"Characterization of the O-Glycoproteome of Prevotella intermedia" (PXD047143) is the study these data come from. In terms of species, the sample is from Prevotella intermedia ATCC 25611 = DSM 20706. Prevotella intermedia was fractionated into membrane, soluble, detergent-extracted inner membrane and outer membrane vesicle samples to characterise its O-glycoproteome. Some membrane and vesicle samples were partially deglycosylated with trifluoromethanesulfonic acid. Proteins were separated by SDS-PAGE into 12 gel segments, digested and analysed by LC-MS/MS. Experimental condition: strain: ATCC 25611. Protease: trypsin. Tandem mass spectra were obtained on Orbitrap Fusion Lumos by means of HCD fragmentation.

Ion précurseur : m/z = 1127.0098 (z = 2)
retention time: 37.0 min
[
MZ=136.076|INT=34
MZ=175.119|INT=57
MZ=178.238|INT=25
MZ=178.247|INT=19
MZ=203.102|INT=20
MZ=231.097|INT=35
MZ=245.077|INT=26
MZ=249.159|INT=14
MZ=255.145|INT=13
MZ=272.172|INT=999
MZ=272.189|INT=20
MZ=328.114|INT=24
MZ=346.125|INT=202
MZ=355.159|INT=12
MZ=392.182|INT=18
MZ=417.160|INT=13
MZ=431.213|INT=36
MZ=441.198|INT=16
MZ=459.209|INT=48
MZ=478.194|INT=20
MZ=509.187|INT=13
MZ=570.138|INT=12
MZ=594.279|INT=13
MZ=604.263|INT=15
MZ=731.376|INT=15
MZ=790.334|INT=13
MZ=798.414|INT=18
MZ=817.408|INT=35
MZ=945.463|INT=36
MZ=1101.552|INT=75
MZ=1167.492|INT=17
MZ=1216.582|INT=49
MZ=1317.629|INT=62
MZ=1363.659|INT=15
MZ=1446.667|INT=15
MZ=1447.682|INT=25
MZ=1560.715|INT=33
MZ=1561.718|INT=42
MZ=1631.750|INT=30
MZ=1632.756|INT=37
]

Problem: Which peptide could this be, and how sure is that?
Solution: TEDLYANETN[+0.9840]GVQSTELDPR
Estimated probability: 0.99

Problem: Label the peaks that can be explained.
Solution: 272.172: y_2+ | 346.125: b_3+ | 1101.552: y_10+ | 1317.629: y_12+ | 175.119: y_1+ | 1216.582: y_11+ | 459.209: b_4+ | 1561.718: y_14+ iso1 | 1632.756: y_15+ iso1 | 431.213: a_4+ | 945.463: y_8+ | 817.408: y_7+ | 231.097: b_2+ | 136.076: immonium Y | 1560.715: y_14+ | 1631.750: y_15+ | 245.077: internal ED | 1447.682: y_13+ iso1 | 328.114: b_3-H2O+ | 203.102: a_2+ | 478.194: internal YANE | 392.182: internal DLY | 441.198: b_4-H2O+ | 604.263: b_5-H2O+ | 1446.667: y_13+ | 255.145: y_2-NH3+

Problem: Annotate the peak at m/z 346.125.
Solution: Identity of m/z 346.125: b_3+ - the first 3 residues (TED), charge 1+.

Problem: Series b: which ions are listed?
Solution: b2, b3 and b4.